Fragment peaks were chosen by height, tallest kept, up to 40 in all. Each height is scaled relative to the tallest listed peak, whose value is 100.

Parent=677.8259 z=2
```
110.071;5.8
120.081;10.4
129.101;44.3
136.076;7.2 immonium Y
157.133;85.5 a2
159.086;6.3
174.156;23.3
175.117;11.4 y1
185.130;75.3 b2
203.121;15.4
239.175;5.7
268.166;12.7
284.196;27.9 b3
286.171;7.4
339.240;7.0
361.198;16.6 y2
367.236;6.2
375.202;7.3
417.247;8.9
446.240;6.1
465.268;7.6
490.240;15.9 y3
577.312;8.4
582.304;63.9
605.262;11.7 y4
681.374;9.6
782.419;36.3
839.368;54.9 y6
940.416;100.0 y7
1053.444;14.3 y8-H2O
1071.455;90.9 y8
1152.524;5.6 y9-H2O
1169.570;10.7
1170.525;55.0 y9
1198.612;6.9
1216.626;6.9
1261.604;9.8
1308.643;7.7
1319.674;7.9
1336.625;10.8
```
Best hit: AIVMTYADEWR
Certainty: very strong, 99%
Modifications: none; Molecular formula: C61H91N15O18S; Observed mass: 1353.637 Da

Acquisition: Digestion enzyme: trypsin.